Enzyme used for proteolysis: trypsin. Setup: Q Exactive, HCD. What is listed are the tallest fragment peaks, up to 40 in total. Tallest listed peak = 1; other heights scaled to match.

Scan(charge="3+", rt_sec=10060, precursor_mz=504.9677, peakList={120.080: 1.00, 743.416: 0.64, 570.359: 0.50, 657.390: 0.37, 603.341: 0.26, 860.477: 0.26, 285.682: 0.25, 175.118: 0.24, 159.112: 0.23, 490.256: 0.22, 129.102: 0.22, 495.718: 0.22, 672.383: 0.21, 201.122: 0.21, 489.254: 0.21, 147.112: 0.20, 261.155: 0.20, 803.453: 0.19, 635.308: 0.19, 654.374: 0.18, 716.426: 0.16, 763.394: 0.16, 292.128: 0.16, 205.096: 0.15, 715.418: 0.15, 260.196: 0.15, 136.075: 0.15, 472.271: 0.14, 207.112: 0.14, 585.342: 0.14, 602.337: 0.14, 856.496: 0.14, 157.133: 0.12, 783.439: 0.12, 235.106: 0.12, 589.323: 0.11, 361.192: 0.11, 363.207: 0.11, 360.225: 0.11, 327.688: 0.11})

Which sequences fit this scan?
FRPALSALSPLVNK
Posterior probability: 0.99
Also possible: none

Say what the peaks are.
* 120.080 = immonium F
* 129.102 = y1-H2O
* 147.112 = y1
* 201.122 = b3++
* 261.155 = y2
* 285.682 = y5++
* 327.688 = b6-H2O++
* 360.225 = y3
* 363.207 = b7-H2O++
* 472.271 = b4
* 570.359 = y5
* 585.342 = b5
* 654.374 = b6-H2O
* 657.390 = y6
* 672.383 = b6
* 715.418 = a7
* 743.416 = b7
* 856.496 = b8

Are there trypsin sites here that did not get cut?
Zero missed sites.